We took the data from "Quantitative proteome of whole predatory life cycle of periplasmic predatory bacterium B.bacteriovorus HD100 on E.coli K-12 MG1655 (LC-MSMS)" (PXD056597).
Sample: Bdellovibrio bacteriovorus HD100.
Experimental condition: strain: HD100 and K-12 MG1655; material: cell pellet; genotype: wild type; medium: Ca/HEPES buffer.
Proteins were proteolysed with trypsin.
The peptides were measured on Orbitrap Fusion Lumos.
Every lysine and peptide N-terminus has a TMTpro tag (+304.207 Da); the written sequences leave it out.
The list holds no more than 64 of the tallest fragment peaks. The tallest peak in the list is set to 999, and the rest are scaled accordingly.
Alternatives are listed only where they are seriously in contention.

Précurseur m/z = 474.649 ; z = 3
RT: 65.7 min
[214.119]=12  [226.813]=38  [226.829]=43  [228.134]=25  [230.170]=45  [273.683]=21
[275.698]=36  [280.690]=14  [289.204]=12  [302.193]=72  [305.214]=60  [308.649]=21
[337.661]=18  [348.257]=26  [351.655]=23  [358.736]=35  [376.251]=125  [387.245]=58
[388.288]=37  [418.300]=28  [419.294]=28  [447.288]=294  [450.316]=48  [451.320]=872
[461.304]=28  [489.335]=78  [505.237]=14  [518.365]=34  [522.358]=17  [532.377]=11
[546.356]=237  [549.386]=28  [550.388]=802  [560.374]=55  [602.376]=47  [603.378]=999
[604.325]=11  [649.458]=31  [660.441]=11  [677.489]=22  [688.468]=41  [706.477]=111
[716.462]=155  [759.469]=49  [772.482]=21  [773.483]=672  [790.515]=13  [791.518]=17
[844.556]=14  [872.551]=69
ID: AAVGLGVVK (prob. 0.99)
PTMs: only the fixed ones; Monoisotopic mass: 1420.9263 Da; Intensity explained: 83%; Bonds covered: 8 of 8; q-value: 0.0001; From protein: Acriflavin resistance protein (acrF, Q6MPG6); Organism: Bdellovibrio bacteriovorus; Precursor neutral mass: 1420.925 Da; Order not fixed by the main ion series: none
Ions assigned: int. AVG at 228.134, y2 2+ at 275.698, whole tag at 305.214, a1 at 348.257, b1 at 376.251, a2 at 419.294, b2 at 447.288, y1 at 451.320, a3 at 518.365, y2-H2O at 532.377, b3 at 546.356, y2 at 550.388, b4 at 603.378, y3 at 649.458, y4-H2O at 688.468, y4 at 706.477, b5 at 716.462, b6 at 773.483, a7 at 844.556, b7 at 872.551